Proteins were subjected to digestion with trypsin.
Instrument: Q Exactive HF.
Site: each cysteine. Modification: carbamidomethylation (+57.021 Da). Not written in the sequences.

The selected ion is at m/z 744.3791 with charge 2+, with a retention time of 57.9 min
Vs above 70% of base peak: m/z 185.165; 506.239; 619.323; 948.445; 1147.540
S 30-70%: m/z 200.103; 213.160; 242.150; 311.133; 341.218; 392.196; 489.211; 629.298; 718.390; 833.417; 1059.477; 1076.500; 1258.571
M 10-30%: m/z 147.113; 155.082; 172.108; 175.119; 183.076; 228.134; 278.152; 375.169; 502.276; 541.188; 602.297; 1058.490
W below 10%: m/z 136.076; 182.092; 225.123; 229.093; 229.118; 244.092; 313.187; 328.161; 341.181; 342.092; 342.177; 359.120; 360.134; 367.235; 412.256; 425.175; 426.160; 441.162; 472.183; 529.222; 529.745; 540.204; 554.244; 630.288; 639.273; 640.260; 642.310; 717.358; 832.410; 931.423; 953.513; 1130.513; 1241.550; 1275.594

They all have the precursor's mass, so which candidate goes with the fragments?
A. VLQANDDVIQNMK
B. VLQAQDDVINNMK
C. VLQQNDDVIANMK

(B)

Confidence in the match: 99%
Fragment matches: y(1) 147.113 | internal QA-CO 172.108 | a(2) 185.165 | internal QA 200.103 | b(2) 213.160 | internal IN 228.134 | internal NN 229.093 | internal LQ 242.150 | internal QD 244.092 | y(2) 278.152 | internal LQA 313.187 | internal QAQ 328.161 | b(3) 341.218 | internal INN 342.177 | internal QDD 359.120 | internal NNM 360.134 | y(3)-NH3 375.169 | y(3) 392.196 | b(4) 412.256 | y(4)-NH3 489.211 | y(4) 506.239 | y(9)-H2O 2+ 529.745 | y(5)-NH3 602.297 | y(5) 619.323 | y(11)-H2O 2+ 629.298 | y(6) 718.390 | y(7) 833.417 | y(8)-NH3 931.423 | y(8) 948.445 | y(9)-H2O 1058.490 | y(9)-NH3 1059.477 | y(9) 1076.500 | y(10)-NH3 1130.513 | y(10) 1147.540 | y(11)-NH3 1258.571 | y(11) 1275.594